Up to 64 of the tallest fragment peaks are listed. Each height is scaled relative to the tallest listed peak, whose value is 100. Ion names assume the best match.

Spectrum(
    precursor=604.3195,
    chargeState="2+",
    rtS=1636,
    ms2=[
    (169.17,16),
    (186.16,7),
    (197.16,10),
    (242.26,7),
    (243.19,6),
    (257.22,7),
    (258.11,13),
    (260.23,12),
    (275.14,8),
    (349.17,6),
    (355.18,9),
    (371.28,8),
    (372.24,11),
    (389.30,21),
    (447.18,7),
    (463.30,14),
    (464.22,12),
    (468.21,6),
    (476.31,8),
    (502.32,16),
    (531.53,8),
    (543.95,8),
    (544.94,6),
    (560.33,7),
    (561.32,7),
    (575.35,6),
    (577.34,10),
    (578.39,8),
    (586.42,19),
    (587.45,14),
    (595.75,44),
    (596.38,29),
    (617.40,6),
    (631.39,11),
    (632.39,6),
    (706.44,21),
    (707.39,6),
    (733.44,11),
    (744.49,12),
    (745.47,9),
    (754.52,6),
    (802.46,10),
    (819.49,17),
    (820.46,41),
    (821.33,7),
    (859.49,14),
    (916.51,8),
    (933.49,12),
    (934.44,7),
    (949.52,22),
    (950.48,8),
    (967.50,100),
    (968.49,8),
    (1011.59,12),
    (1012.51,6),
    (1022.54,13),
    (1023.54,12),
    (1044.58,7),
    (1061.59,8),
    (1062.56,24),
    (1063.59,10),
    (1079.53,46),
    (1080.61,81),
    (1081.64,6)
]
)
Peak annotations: 1079.53 is y_9, 595.75 is precursor-H2O++, 1062.56 is y_9-NH3, 706.44 is b_6, 389.30 is y_3, 819.49 is b_7, 169.17 is b_2-NH3, 502.32 is y_4, 859.49 is y_7, 1022.54 is y_8, 258.11 is y_2-NH3, 744.49 is y_6, 464.22 is b_4, 933.49 is b_8, 631.39 is y_5, 372.24 is y_3-NH3, 1063.59 is y_9-NH3 isotope, 577.34 is b_5, 802.46 is b_7-NH3, 531.53 is b_9++ or y_9-H2O++, 916.51 is b_8-NH3, 275.14 is y_2, 371.28 is y_3-H2O, 447.18 is b_4-NH3, 257.22 is y_2-H2O, 934.44 is b_8 isotope, 186.16 is b_2, 1044.58 is b_9-NH3, 560.33 is b_5-NH3, 707.39 is b_6 isotope, 632.39 is y_5 isotope, 349.17 is b_3
Proposed sequence: KGYDLELNQK [0.99]
Modifications: none
Mass error: -0.0 ppm
Cleavages seen: 8 of 9
Order taken from the database: Q9-K10

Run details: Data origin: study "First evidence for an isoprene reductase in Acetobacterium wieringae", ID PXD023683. Experimental condition: organism: enrichment culture (Acetobacterium wieringae and Comamonas sp.); material: cells; medium: H2/bicarbonate minimal medium; treatment: no isoprene; time: 10 days. Protease for the digest: trypsin. Instrument: Orbitrap Fusion Lumos, HCD. Expect fragment mass errors of up to 0.5 m/z.